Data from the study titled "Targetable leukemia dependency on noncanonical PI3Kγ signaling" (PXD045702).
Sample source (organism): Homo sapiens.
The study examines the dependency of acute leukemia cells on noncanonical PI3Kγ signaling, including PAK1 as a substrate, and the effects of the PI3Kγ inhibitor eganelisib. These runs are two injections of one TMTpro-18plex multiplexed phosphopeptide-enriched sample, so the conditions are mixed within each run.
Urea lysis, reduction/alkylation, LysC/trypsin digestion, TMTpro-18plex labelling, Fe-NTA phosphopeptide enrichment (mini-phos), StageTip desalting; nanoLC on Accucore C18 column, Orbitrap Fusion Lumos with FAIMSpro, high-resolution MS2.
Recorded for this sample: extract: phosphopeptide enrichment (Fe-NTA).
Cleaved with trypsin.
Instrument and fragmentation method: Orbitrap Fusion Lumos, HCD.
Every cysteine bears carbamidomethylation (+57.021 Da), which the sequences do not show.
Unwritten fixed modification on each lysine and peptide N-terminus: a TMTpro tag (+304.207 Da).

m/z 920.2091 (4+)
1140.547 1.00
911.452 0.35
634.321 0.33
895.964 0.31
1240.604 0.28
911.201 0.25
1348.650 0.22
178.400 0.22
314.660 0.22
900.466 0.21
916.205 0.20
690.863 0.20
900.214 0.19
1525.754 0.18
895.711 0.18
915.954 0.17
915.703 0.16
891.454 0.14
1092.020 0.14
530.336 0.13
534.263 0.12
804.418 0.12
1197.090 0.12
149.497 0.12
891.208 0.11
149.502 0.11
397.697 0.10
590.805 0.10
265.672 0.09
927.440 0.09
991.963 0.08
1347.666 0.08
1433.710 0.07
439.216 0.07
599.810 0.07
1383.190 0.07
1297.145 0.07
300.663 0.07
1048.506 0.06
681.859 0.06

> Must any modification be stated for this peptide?
Yes, record phosphorylation on S2.

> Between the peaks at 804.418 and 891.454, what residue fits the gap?
The gap comes to 87.036. The residue that fits is serine (S), residue mass 87.032.

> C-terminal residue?
Arginine (R)

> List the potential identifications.
RS[Phospho]PSTATLSLPSLEAYRDPSCLSPASSLSSR (near certain, 98%)

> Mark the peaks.
y21²⁺ = 1140.547, b9-H2O²⁺ = 634.321, parent-H3PO4⁴⁺ M+1 = 895.964, y23²⁺ = 1240.604, y13 = 1348.650, b2²⁺ = 314.660, parent-NH3⁴⁺ M+1 = 916.205, b10-H2O²⁺ = 690.863, y29²⁺ = 1525.754, parent-H3PO4⁴⁺ = 895.711, parent-NH3⁴⁺ = 915.954, parent-H2O⁴⁺ = 915.703, y9 = 891.454, y20²⁺ = 1092.020, b2-H3PO4 = 530.336, b7-H2O²⁺ = 534.263, y8 = 804.418, y22²⁺ = 1197.090, b4-H2O²⁺ = 397.697, b8-H2O²⁺ = 590.805, b2-H3PO4²⁺ = 265.672, y17²⁺ = 927.440, y18²⁺ = 991.963, y25²⁺ = 1347.666, y27²⁺ = 1433.710, b8²⁺ = 599.810, y26²⁺ = 1383.190, y24²⁺ = 1297.145, y19²⁺ = 1048.506

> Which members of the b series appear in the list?
b2 and b8.

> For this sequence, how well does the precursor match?
Since the calculated m/z is 920.2096, the error works out to -0.5 ppm.